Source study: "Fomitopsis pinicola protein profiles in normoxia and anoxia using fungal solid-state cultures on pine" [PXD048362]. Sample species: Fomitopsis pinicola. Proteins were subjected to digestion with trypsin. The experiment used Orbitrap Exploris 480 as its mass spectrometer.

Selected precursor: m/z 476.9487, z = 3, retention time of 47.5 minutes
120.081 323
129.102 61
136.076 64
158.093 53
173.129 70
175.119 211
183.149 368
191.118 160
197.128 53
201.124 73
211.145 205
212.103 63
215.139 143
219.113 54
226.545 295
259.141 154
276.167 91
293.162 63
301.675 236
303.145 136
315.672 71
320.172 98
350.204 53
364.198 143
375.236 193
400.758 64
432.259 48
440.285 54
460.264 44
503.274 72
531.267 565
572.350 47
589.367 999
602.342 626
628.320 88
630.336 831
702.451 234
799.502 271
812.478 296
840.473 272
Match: YRPNVPIITVTR 99%
Monoisotopic mass: 1427.8249 Da; Explained intensity: 80%; Neutral mass: 1427.824 Da; Order not fixed by the main ion series: Y1-R2, P3-N4, I8-T9
Peak assignments:
175.119 y1
276.167 y2
375.236 y3
589.367 y5
702.451 y6
799.502 y7
320.172 b2
531.267 b4
630.336 b5
315.672 b5++
364.198 b6++
840.473 b7
158.093 y1-NH3
259.141 y2-NH3
303.145 b2-NH3
503.274 a4
602.342 a5
812.478 a7
173.129 internal TV-CO
183.149 internal PI-CO
197.128 internal VP
201.124 internal TV
211.145 internal PI
212.103 internal PN
215.139 internal IT
136.076 immonium Y